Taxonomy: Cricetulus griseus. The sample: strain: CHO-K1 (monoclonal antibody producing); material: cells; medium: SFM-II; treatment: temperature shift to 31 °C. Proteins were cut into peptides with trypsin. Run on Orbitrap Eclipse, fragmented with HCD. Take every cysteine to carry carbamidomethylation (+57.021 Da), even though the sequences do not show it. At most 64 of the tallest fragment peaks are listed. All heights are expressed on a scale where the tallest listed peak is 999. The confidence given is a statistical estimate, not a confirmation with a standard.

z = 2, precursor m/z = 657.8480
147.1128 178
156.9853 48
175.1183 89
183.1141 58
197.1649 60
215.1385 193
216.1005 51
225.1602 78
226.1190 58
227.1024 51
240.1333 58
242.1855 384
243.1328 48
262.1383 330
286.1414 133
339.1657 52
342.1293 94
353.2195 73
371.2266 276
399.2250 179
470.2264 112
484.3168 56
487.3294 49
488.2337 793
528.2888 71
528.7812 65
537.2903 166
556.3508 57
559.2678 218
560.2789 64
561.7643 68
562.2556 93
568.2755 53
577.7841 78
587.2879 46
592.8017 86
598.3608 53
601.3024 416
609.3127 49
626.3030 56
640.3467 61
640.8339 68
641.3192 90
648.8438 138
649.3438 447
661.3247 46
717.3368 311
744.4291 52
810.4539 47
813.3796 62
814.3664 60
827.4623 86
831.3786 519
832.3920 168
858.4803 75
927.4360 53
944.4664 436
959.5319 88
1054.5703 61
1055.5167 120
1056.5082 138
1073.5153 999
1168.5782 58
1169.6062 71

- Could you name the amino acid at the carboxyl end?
  That is lysine (K).

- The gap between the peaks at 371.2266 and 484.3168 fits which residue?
  Here the gap is 113.0902, a match for leucine or isoleucine (L/I) with its residue mass of 113.0841.

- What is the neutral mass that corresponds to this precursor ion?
  The neutral mass is 1313.681 Da, from (m/z − 1.00728) × 2.

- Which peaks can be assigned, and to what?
  y1+ +K: 147.1128
y2+ +D: 262.1383
y4+ +PE: 488.2337
y5+ +A: 559.2678
y7+ +GT: 717.3368
y8+ +N: 831.3786
y9+ +L: 944.4664
y10+ +E: 1073.5153
y11++ +K: 601.3024
b2+ +LK: 242.1855
b3+ +E: 371.2266
b4+ +L: 484.3168
b5+ +N: 598.3608
b8+ +GTA: 827.4623
b11+ +PED: 1168.5782
y4-H2O+: 470.2264
y8-H2O+: 813.3796
y8-NH3+: 814.3664
y9-NH3+: 927.4360
y10-H2O+: 1055.5167
y11-NH3++: 592.8017
b2-NH3+: 225.1602
b3-H2O+: 353.2195
precursor-H2O++: 648.8438
precursor-NH3++: 649.3438
int. EL-CO: 215.1385
int. PE: 227.1024
int. EL: 243.1328
int. PED: 342.1293

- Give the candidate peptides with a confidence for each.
  LKELNGTAPEDK
Confidence: firm

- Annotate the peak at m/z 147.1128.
  m/z 147.1128 is due to y1+, that is, the last residue (K), charge 1+.

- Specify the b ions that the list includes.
  b2, b3, b4, b5, b8 and b11.

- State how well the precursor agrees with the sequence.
  The error is -0.9 ppm, given a calculated m/z of 657.8486.

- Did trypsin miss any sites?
  1 (after K2).